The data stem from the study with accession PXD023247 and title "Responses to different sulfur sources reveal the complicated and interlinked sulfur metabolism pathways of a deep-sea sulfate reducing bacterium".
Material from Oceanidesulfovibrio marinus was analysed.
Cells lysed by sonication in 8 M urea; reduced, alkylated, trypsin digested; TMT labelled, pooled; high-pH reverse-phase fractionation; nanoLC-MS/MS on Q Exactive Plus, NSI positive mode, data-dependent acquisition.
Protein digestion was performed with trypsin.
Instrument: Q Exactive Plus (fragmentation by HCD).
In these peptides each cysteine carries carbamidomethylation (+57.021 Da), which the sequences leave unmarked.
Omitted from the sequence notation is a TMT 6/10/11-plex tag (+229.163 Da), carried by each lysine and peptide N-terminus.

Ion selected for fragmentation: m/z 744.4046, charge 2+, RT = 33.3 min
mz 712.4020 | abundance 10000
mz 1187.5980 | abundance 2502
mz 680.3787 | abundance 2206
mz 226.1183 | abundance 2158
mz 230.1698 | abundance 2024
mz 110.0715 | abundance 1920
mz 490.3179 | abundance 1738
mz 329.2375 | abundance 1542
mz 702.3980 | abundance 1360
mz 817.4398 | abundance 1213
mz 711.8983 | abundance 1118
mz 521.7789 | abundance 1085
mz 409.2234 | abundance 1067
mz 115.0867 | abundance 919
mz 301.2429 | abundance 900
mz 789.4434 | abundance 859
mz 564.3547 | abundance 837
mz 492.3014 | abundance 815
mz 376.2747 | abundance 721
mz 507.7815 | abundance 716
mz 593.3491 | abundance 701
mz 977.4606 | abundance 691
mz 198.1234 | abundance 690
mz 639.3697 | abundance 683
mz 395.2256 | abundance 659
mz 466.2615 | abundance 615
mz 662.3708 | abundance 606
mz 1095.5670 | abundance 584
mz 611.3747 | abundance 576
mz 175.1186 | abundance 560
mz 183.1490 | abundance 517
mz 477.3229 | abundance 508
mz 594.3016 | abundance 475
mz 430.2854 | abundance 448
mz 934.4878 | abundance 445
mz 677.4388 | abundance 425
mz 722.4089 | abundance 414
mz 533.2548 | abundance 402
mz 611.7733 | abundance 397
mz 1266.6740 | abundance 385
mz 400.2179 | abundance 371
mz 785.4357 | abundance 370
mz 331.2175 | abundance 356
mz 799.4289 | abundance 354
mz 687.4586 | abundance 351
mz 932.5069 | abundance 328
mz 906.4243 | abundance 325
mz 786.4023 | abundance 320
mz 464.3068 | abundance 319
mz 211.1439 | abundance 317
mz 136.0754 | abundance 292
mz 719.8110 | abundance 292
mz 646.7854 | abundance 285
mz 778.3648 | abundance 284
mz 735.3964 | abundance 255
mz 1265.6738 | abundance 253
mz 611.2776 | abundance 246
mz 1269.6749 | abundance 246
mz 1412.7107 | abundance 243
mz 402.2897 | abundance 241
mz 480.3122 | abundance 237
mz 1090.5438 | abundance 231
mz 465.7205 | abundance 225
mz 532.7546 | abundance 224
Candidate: VYFM[+15.9949]PDGGK
Confidence in the match: 99%
Other contenders: -
Theoretical neutral mass: 1486.7896 Da | Precursor error: +3.4 ppm | Intensity explained: 44% | Species: Oceanidesulfovibrio marinus | Observed mass: 1486.795 Da | Peptide ends: one end was not made by the enzyme | Order not shown by the fragments: P5-D6
Peak identities: 376.2747: y1 +K | 490.3179: y3 +GG | 702.3980: y5 +PD | 329.2375: b1 +V | 492.3014: b2 +Y | 639.3697: b3 +F | 786.4023: b4 +M[+15.9949] | 785.4357: y6-CH4SO | 932.5069: y7-CH4SO | 1095.5670: y8-CH4SO | 722.4089: b4-CH4SO | 934.4878: b6-CH4SO | 301.2429: a1 | 464.3068: a2 | 611.3747: a3 | 712.4020: parent-CH4SO++ | 735.3964: parent-H2O++ | 136.0754: imm. Y | 230.1698: cleaved tag